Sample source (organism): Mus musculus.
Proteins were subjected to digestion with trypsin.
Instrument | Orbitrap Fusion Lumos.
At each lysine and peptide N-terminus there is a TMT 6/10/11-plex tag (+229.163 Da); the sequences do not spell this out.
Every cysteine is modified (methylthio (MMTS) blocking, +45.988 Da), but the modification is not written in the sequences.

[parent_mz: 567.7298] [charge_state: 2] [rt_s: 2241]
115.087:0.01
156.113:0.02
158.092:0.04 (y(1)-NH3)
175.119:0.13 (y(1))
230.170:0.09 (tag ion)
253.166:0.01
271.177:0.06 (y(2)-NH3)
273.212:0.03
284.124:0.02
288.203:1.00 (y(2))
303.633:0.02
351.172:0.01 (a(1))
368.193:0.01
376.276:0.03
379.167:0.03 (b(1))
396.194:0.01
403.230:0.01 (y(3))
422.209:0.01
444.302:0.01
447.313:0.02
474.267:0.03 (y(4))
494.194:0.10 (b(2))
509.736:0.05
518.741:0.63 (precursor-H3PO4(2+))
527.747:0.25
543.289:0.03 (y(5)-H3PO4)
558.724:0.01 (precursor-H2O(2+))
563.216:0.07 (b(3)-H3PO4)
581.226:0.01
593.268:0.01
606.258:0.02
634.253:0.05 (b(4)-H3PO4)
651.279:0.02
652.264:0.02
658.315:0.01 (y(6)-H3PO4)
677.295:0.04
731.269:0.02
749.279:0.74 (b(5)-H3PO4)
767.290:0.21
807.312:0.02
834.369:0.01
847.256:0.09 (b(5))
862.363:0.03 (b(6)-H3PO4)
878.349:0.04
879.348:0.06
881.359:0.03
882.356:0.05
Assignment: CDS[+79.9663]ADLR (99%)
Molecular formula: C38[13C]4H73N11[15N]O18PS2
Precursor error: +0.1 ppm
Explained intensity: 75%
Backbone bonds with an ion: 6 of 6
Source protein: Bcl-2-associated transcription factor 1 (Bclaf1, Q8K019)
Residues: 686-692
Stretches of unproven order: none